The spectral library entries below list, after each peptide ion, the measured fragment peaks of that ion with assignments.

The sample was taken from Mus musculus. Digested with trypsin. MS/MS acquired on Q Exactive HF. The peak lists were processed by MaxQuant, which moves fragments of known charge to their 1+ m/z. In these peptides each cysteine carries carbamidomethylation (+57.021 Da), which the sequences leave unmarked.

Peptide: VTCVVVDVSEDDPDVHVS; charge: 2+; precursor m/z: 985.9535
[171.149, 7%] [internal VV-CO]
[173.128, 7%] [a2]
[178.053, 26%]
[199.144, 12%] [internal VV]
[201.123, 14%] [b2]
[209.139, 15%] [internal VH-CO]
[210.025, 20%]
[213.086, 9%] [internal DP]
[232.110, 29%] [internal CV-CO]
[237.134, 53%] [internal VH]
[252.133, 38%]
[260.106, 42%] [internal CV]
[262.084, 20%] [internal TC]
[268.164, 6%]
[270.144, 47%]
[298.212, 6%] [internal VVV]
[315.148, 7%]
[336.202, 15%] [internal VHV]
[341.218, 19%]
[342.177, 53%] [y3]
[343.142, 81%] [b3-H2O]
[351.203, 8%]
[359.174, 36%] [internal CVV]
[361.153, 100%] [b3]
[369.213, 56%]
[413.237, 11%] [internal VVVD]
[415.202, 6%]
[421.218, 7%]
[432.224, 21%] [a4]
[441.246, 25%] [y4]
[442.209, 20%] [b4-H2O]
[447.137, 7%] [internal SEDD]
[449.213, 32%] [internal PDVH]
[458.245, 7%] [internal CVVV]
[460.222, 82%] [b4]
[466.231, 7%]
[468.283, 13%]
[514.273, 12%]
[520.287, 13%]
[531.295, 9%] [a5]
[541.280, 19%] [b5-H2O]
[548.281, 41%] [internal PDVHV]
[559.291, 35%] [b5]
[564.240, 6%]
[653.324, 85%] [y6]
[656.313, 6%]
[663.313, 8%]
[674.315, 9%]
[758.281, 14%]
[768.349, 14%] [y7]
[883.385, 9%] [y8]
[895.337, 20%]
[972.375, 8%]
[994.410, 31%] [y9-H2O]
[1099.455, 33%] [y10]
[1109.435, 15%]
[1180.503, 11%] [y11-H2O]
[1198.519, 17%] [y11]
[1208.503, 20%]
[1307.569, 17%]
[1313.547, 36%] [y12]
[1412.616, 20%] [y13]
[1413.602, 14%]
[1511.673, 11%] [y14]
Certainty: 0.99

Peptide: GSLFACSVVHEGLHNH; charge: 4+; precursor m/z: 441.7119
[127.049, 8%] [b2-H2O]
[129.102, 13%]
[130.064, 9%]
[133.043, 43%] [Imm-C(cam)]
[133.086, 19%]
[136.076, 40%]
[145.060, 13%] [b2]
[146.063, 29%]
[156.076, 62%] [y1]
[159.112, 23%]
[160.042, 17%]
[160.133, 13%]
[162.022, 29%]
[166.086, 32%]
[173.128, 26%]
[178.052, 17%]
[179.048, 100%]
[183.149, 8%]
[187.107, 13%]
[191.118, 30%]
[199.180, 56%]
[210.024, 13%]
[214.118, 10%]
[215.048, 10%]
[219.044, 11%]
[219.112, 13%]
[227.175, 27%]
[230.926, 51%]
[231.112, 14%]
[232.075, 16%]
[233.164, 30%]
[237.134, 9%]
[239.095, 25%]
[240.133, 26%] [b3-H2O]
[249.122, 8%]
[252.109, 19%] [y2-H2O]
[253.094, 17%] [y2-NH3]
[262.087, 14%]
[270.119, 21%] [y2]
[280.095, 32%]
[290.082, 10%]
[319.106, 8%] [internal ACS]
[327.203, 10%]
[329.127, 15%] [internal CSV-H2O]
[347.139, 16%] [internal CSV]
[349.186, 15%]
[359.028, 19%]
[361.150, 12%]
[407.182, 8%] [y3]
[413.686, 8%] [y7-NH3^2]
[423.954, 13%]
[437.213, 14%] [prec-H2O^4]
[539.187, 10%]
[577.287, 22%] [y5]
[597.392, 10%]
[638.262, 10%]
[644.793, 8%] [y11^2]
[671.290, 10%]
[688.311, 24%] [y6-H2O]
[706.327, 18%] [y6]
[787.381, 9%]
[843.383, 29%] [y7]
[843.392, 19%]
[942.454, 10%] [y8]
Certainty: 0.99

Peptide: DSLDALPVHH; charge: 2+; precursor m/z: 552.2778
[84.044, 3%]
[85.010, 7%]
[86.096, 100%] [Imm-L/I]
[88.039, 4%] [a1]
[92.016, 12%]
[102.055, 3%]
[110.071, 35%] [Imm-H]
[120.081, 4%]
[123.988, 5%]
[130.049, 4%]
[134.045, 4%]
[134.994, 3%]
[156.076, 32%] [y1]
[157.060, 4%]
[159.076, 3%] [internal DA-CO]
[160.042, 6%]
[161.026, 6%]
[173.127, 15%] [internal SL-CO]
[175.071, 21%] [a2]
[176.020, 4%]
[178.052, 28%]
[179.037, 37%]
[179.053, 4%]
[181.033, 6%]
[183.112, 5%] [internal SL-H2O]
[185.056, 5%] [b2-H2O]
[187.071, 5%] [internal DA]
[192.999, 3%]
[201.124, 9%] [internal SL]
[203.066, 23%] [b2]
[210.025, 51%]
[210.043, 4%]
[229.118, 11%] [internal LD]
[239.094, 3%]
[245.133, 4%]
[265.128, 8%]
[270.144, 7%]
[275.124, 47%] [y2-H2O]
[293.134, 23%] [y2]
[298.140, 22%] [b3-H2O]
[300.154, 19%] [internal LDA]
[306.191, 5%]
[316.150, 6%] [b3]
[324.153, 3%]
[334.186, 26%] [internal PVH]
[352.197, 5%]
[371.118, 3%]
[389.129, 3%]
[392.199, 4%] [y3]
[397.167, 3%]
[402.187, 5%]
[413.164, 6%] [b4-H2O]
[431.175, 8%] [b4]
[447.271, 3%] [internal LPVH]
[457.195, 3%]
[471.241, 4%] [y4-H2O]
[484.203, 3%] [b5-H2O]
[489.255, 55%] [y4]
[499.238, 3%]
[502.209, 6%] [b5]
[602.338, 11%] [y5]
[633.335, 3%]
[673.375, 11%] [y6]
[788.399, 11%] [y7]
Certainty: 0.99

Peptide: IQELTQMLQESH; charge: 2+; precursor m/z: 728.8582
[101.071, 13%] [Imm-Q]
[110.071, 20%] [Imm-H]
[120.081, 12%]
[129.066, 15%]
[131.118, 45%]
[136.076, 10%]
[156.077, 45%] [y1]
[159.092, 9%]
[160.042, 9%]
[166.086, 7%]
[169.060, 22%]
[175.118, 16%]
[178.053, 69%]
[186.087, 80%]
[197.128, 15%]
[208.096, 12%]
[210.025, 43%]
[212.102, 11%]
[214.155, 8%] [a2]
[215.139, 9%]
[225.098, 11%] [y2-H2O]
[225.123, 39%] [b2-NH3]
[230.113, 22%]
[240.097, 13%]
[241.081, 9%]
[242.149, 100%] [b2]
[243.108, 26%] [y2]
[243.134, 7%]
[254.149, 13%]
[258.107, 39%]
[267.133, 9%]
[299.171, 19%]
[325.186, 8%]
[326.170, 13%]
[343.196, 7%] [a3]
[353.176, 23%]
[371.191, 82%] [b3]
[372.149, 15%] [y3]
[420.220, 9%]
[437.200, 7%]
[454.229, 11%]
[477.240, 66%]
[482.197, 11%] [y4-H2O]
[483.181, 18%] [y4-NH3]
[484.274, 7%] [b4]
[500.208, 13%] [y4]
[570.817, 7%]
[576.308, 41%]
[585.266, 9%]
[613.292, 22%] [y5]
[689.395, 55%]
[693.392, 9%]
[744.332, 28%] [y6]
[788.461, 61%]
[855.358, 10%] [y7-NH3]
[901.543, 49%]
[973.441, 17%] [y8]
[974.432, 8%]
[1030.585, 45%]
[1086.510, 12%]
[1158.650, 16%]
[1159.630, 7%]
[1215.549, 11%]
[1271.717, 9%]
Certainty: 0.99

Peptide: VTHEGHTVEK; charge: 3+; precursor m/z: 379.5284
[83.060, 6%]
[84.044, 6%] [Imm-E-H2O]
[84.076, 7%]
[84.081, 82%] [Imm-K-NH3]
[85.065, 6%]
[101.107, 6%] [Imm-K]
[102.055, 6%] [Imm-E]
[110.071, 80%] [Imm-H]
[112.086, 6%]
[128.107, 41%]
[129.102, 46%] [y1-H2O]
[130.086, 40%] [y1-NH3]
[147.113, 37%] [y1]
[167.092, 12%]
[173.128, 50%] [a2]
[175.118, 7%]
[193.108, 9%]
[195.087, 27%]
[201.122, 21%] [b2]
[217.099, 7%]
[220.926, 9%]
[221.102, 14%]
[222.086, 7%]
[239.113, 46%]
[240.133, 12%]
[248.947, 7%]
[258.144, 28%] [y2-H2O]
[266.959, 18%]
[267.109, 14%]
[272.615, 8%]
[276.155, 23%] [y2]
[281.621, 11%]
[308.154, 9%]
[312.820, 8%] [y8^3]
[324.128, 10%] [internal HEG]
[331.156, 8%] [b6^2]
[332.143, 6%]
[340.501, 10%]
[346.503, 7%] [y9^3]
[368.154, 9%] [internal THE]
[372.671, 11%] [b7-H2O^2]
[375.221, 8%] [y3]
[381.680, 8%] [b7^2]
[382.190, 7%]
[407.166, 9%]
[418.275, 9%]
[425.176, 7%] [internal THEG]
[461.189, 9%] [internal HEGH]
[476.271, 8%] [y4]
[506.232, 8%] [b5-H2O]
[524.242, 10%] [b5]
[633.312, 19%]
[637.352, 10%]
[643.293, 9%] [b6-H2O]
[650.359, 72%]
[667.321, 33%]
[670.343, 13%] [y6]
[676.376, 27%]
[684.348, 100%]
[740.318, 65%]
[782.383, 6%] [y7-NH3]
[799.384, 17%] [y7]
[918.438, 41%] [y8-H2O]
[936.448, 32%] [y8]
Certainty: 0.99